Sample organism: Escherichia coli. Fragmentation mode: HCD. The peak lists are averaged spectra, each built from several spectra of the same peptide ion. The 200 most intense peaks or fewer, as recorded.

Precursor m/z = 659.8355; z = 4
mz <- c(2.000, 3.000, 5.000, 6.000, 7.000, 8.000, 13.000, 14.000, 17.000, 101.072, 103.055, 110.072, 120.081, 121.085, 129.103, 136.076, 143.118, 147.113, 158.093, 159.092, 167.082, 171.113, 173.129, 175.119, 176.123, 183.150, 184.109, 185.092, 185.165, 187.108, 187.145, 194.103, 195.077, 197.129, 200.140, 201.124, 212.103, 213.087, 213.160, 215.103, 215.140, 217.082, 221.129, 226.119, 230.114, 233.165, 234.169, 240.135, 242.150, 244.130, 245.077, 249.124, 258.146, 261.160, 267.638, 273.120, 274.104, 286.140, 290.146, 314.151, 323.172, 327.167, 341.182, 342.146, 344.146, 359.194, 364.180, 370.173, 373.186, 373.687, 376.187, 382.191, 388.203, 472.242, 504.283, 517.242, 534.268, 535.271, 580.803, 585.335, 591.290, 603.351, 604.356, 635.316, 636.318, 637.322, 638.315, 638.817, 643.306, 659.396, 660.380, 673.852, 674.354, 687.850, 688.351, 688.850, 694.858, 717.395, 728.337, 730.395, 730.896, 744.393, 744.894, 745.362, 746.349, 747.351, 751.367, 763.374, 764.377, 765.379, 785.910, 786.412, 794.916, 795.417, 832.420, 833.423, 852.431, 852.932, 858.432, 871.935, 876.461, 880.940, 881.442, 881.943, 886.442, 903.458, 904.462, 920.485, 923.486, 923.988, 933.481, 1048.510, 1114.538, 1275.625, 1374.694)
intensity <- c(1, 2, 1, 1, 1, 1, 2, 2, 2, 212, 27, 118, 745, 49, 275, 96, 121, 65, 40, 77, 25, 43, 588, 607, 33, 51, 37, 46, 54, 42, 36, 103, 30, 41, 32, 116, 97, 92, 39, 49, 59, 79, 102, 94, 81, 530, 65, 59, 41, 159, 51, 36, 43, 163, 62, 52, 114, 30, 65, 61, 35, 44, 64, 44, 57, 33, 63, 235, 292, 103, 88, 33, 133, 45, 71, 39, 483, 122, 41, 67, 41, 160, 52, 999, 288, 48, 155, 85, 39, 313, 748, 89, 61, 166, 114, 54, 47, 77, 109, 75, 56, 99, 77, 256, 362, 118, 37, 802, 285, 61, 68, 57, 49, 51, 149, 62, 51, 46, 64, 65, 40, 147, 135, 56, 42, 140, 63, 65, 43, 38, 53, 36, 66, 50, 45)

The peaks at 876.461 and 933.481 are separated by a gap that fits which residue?
Measured gap 57.020 versus residue mass 57.021: a match to glycine (G).

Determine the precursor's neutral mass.
A neutral mass of 2635.313 Da follows from (m/z − 1.00728) × 4.

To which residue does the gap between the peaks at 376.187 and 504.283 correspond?
Spacing 128.096 -> lysine (K), residue mass 128.095.

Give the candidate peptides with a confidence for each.
FIDKVNDAKEDVLTDGIQTFPDR, almost certain

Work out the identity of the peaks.
101.072	imm Q
120.081	imm F
121.085	imm F isotope
143.118	int. GI-CO
158.093	y1-NH3
171.113	int. GI
175.119	y1
176.123	y1 isotope
185.092	int. PD-CO
185.165	int. VL-CO
187.108	int. DV-CO
187.145	int. LT-CO
194.103	y3++
197.129	int. LT-H2O
200.140	int. AK
212.103	int. QT-H2O
213.087	int. PD
213.160	int. VL
215.103	int. DV
215.140	int. LT
217.082	int. TD
221.129	int. TF-CO
230.114	int. QT
233.165	a2
234.169	a2 isotope
240.135	int. KE-H2O
242.150	int. IQ
244.130	b4-NH3++
245.077	int. ED
249.124	int. TF
258.146	int. KE
261.160	b2
267.638	y4++
273.120	y2-NH3
274.104	int. TDG
286.140	int. DGI
290.146	y2
344.146	int. EDV
370.173	y3-NH3
373.186	y6-H2O++
373.687	y6-H2O++ isotope
376.187	b3
382.191	y6++
472.242	int. KEDV
504.283	b4
517.242	y4-NH3
534.268	y4
535.271	y4 isotope
580.803	b10++
585.335	b5-H2O
603.351	b5
604.356	b5 isotope
635.316	y5
636.318	y5 isotope
637.322	y5 2nd isotope
638.315	b11++
638.817	b11++ isotope
687.850	b12++
688.351	b12++ isotope
688.850	b12++ 2nd isotope
717.395	b6
744.393	b13++
744.894	b13++ isotope
745.362	y6-H2O
746.349	y6-NH3
747.351	y6-NH3 isotope
763.374	y6
764.377	y6 isotope
765.379	y6 2nd isotope
785.910	b14-H2O++
786.412	b14-H2O++ isotope
794.916	b14++
795.417	b14++ isotope
832.420	b7
833.423	b7 isotope
852.431	b15++
852.932	b15++ isotope
871.935	b16-H2O++
876.461	y7
880.940	b16++
881.442	b16++ isotope
881.943	b16++ 2nd isotope
903.458	b8
904.462	b8 isotope
933.481	y8
1048.510	y9
1275.625	b11
1374.694	b12

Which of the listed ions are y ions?
y1, y2, y3, y4, y5, y6, y7, y8 and y9.

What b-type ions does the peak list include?
b2, b3, b4, b5, b6, b7, b8, b10, b11, b12, b13, b14, b15 and b16.